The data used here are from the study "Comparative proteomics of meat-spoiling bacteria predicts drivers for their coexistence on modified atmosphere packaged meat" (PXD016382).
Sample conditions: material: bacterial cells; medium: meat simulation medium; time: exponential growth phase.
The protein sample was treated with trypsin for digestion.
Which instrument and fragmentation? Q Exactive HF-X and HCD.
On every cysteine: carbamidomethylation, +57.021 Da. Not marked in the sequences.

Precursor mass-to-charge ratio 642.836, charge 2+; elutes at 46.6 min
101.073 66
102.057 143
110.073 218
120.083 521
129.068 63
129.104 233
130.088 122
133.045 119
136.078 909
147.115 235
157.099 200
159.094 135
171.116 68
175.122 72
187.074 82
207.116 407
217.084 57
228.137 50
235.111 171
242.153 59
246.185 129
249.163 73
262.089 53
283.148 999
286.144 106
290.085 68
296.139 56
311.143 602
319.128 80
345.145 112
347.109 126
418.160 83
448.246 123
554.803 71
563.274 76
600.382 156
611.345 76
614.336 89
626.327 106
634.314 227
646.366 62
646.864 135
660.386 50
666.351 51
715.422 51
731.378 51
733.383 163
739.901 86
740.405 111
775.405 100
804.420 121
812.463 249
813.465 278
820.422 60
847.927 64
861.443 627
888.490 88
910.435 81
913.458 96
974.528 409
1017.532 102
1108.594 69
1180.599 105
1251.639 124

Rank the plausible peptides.
FYIGAVADTAEK
Reliability: 99%

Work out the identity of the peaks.
| m/z | ion |
|---|---|
| 101.073 | int(GA-CO) |
| 102.057 | immonium E |
| 120.083 | immonium F |
| 129.068 | int(GA) |
| 129.104 | y1-H2O |
| 130.088 | y1-NH3 |
| 136.078 | immonium Y |
| 147.115 | y1 |
| 171.116 | int(IG) |
| 187.074 | int(AD) |
| 217.084 | int(DT) |
| 228.137 | int(GAV) |
| 242.153 | int(IGA) |
| 283.148 | a2 |
| 286.144 | int(VAD) |
| 311.143 | b2 |
| 448.246 | y4 |
| 563.274 | y5 |
| 634.314 | y6 |
| 733.383 | y7 |
| 804.420 | y8 |
| 861.443 | y9 |
| 974.528 | y10 |
Apparently also in the isolation window: AYSEQVAYEIDEEVRK/3 at m/z 643.65, with b2 235.111, y6 775.405, y7 888.490, y8 1017.532, y9 1180.599, y10 1251.639